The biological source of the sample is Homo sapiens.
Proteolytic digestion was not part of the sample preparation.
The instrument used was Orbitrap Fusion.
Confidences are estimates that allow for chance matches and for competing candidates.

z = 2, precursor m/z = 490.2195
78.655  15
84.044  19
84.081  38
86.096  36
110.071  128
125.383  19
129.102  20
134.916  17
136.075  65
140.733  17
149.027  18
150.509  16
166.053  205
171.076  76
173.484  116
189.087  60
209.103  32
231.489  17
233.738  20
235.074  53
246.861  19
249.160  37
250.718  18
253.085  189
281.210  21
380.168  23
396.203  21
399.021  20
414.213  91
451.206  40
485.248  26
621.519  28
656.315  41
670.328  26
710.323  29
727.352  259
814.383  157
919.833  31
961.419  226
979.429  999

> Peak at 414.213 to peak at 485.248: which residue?
With a residue mass of 71.037, alanine (A) matches the gap of 71.035.

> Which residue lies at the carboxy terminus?
Residue: methionine (M).

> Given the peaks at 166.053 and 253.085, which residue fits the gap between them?
The two peaks differ by 87.032; this matches serine (S), residue mass 87.032.

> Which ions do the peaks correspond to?
86.096 immonium L/I
110.071 immonium H
136.075 immonium Y
166.053 y_1
189.087 y_2-CH4SO
209.103 int HA
235.074 y_2-H2O
249.160 a_2
253.085 y_2
380.168 int HANG
396.203 b_3-H2O
414.213 b_3
485.248 b_4
656.315 b_6
710.323 b_7-NH3
727.352 b_7
814.383 b_8
979.429 precursor

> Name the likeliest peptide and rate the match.
YLHANGASM[+15.9949]
Certainty: 99%

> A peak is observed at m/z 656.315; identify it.
Ion: b_6. m/z: 656.315. Corresponds to the first 6 residues (YLHANG), charge 1+.

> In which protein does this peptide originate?
Cytochrome b (MT-CYB, P00156), residues 81 to 89.

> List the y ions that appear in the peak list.
y1 and y2.